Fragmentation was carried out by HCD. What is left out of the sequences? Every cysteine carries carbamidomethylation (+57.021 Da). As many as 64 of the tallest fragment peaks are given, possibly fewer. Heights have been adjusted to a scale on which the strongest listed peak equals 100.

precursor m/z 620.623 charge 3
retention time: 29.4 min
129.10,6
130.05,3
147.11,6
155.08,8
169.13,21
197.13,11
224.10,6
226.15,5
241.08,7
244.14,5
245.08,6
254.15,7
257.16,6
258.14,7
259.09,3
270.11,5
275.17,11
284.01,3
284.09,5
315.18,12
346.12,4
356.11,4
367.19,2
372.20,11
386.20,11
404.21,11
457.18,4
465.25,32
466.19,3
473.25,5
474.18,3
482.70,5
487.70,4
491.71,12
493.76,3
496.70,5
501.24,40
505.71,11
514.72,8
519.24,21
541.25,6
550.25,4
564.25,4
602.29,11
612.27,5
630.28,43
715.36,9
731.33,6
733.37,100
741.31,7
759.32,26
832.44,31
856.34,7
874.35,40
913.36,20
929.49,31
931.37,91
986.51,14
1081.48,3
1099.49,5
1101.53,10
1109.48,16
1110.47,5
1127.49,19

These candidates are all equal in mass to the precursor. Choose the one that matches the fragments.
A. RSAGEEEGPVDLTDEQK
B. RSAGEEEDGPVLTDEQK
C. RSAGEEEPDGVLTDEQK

(B)
Match counts for b and y ions: 15 for A, 24 for B and 17 for C.

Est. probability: 99%
Assigned peaks:
129.10  y1-18
147.11  y1
155.08  int. GP
169.13  int. PV-28
197.13  int. PV
241.08  int. EE-18
244.14  b2
245.08  int. ED
254.15  int. GPV
257.16  y2-18
258.14  y2-17
259.09  int. EE
270.11  int. DGP
275.17  y2
315.18  b3
346.12  int. TDE
367.19  y6(2+)
372.20  b4
386.20  y3-18
404.21  y3
457.18  b9-18(2+)
465.25  y8(2+)
466.19  b9(2+)
473.25  a5
474.18  int. TDEQ
493.76  y9(2+)
501.24  b5
505.71  b10-18(2+)
514.72  b10(2+)
519.24  y4
564.25  b11(2+)
602.29  a6
612.27  b6-18
630.28  b6
715.36  y6-18
731.33  a7
733.37  y6
741.31  b7-18
759.32  b7
832.44  y7
856.34  b8-18
874.35  b8
913.36  b9-18
929.49  y8
931.37  b9
986.51  y9
1101.53  y10
1109.48  b11-18
1110.47  b11-17
1127.49  b11